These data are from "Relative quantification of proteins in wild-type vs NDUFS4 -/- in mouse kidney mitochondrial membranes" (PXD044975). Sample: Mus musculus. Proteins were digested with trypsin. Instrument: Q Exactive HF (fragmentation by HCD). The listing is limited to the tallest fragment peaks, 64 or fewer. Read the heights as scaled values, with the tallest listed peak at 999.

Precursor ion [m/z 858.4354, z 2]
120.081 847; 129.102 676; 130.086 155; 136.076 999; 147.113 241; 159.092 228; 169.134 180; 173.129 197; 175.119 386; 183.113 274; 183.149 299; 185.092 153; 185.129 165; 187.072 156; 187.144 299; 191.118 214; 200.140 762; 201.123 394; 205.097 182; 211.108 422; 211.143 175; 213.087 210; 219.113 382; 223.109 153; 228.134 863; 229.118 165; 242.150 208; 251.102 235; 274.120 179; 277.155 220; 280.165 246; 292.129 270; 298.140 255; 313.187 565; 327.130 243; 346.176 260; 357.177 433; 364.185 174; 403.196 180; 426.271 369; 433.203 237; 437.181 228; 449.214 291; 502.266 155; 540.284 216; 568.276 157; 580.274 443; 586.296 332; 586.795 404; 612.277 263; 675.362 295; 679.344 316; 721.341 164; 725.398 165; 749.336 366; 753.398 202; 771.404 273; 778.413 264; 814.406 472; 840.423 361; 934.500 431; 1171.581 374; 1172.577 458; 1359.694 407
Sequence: NLEPDNVGVVVFGNDK
Est. probability: 0.99
Alternatives: none
Modified residues: none
Molecular formula: C75H118N20O26
Monoisotopic mass: 1714.8526 Da
Neutral mass: 1714.856 Da
Labelled peaks: [(147.113, "y1"), (433.203, "y4"), (580.274, "y5"), (679.344, "y6"), (778.413, "y7"), (934.500, "y9"), (1359.694, "y13"), (228.134, "b2"), (357.177, "b3"), (129.102, "y1-H2O"), (130.086, "y1-NH3"), (211.108, "b2-NH3"), (200.140, "a2"), (327.130, "internal-PDN"), (120.081, "imm. F")]